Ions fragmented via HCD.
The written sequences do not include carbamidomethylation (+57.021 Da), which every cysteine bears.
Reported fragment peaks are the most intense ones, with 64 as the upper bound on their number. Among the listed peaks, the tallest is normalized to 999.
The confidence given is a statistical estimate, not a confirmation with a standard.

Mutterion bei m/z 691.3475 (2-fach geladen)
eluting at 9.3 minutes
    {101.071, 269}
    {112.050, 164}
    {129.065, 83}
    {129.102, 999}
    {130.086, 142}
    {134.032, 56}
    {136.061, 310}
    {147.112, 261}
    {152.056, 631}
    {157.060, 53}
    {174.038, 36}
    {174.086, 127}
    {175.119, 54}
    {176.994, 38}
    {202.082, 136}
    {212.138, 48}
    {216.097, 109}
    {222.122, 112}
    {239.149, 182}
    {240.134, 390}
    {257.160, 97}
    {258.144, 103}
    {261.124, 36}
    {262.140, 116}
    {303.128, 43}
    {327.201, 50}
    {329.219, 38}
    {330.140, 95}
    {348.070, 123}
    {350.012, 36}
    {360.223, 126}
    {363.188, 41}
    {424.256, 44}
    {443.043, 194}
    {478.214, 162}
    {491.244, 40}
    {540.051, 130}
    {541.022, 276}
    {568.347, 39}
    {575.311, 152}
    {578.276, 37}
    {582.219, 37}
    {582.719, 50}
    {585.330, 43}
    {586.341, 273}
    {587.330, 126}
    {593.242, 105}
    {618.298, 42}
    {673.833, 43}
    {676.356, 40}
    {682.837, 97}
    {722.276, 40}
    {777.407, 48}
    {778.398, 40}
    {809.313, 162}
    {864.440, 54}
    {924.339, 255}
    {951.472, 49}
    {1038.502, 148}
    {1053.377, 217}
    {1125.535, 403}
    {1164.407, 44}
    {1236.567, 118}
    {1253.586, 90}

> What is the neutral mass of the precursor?
Mass (neutral) 1380.680 Da, computed as (m/z − 1.00728) × 2.

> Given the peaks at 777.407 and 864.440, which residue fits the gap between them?
The step is 87.033; serine (S) has residue mass 87.032 and matches it.

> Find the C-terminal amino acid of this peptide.
Residue: lysine (K).

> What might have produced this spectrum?
KQSSSSTTSQGGVK
Certainty: 99%

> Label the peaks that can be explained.
  129.102 y1-18
  1125.535 y12
  240.134 b2-17
  101.071 immonium Q
  147.112 y1
  239.149 b2-18
  575.311 y6
  1038.502 y11
  130.086 y1-17
  360.223 y4
  1236.567 y13-17
  257.160 b2
  682.837 prec-17^2
  330.140 SQGG internal
  1253.586 y13
  864.440 y9
  951.472 y10
  777.407 y8
  303.128 QSS internal
  618.298 b13^2
  676.356 y7

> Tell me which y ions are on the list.
y1, y4, y6, y7, y8, y9, y10, y11, y12 and y13.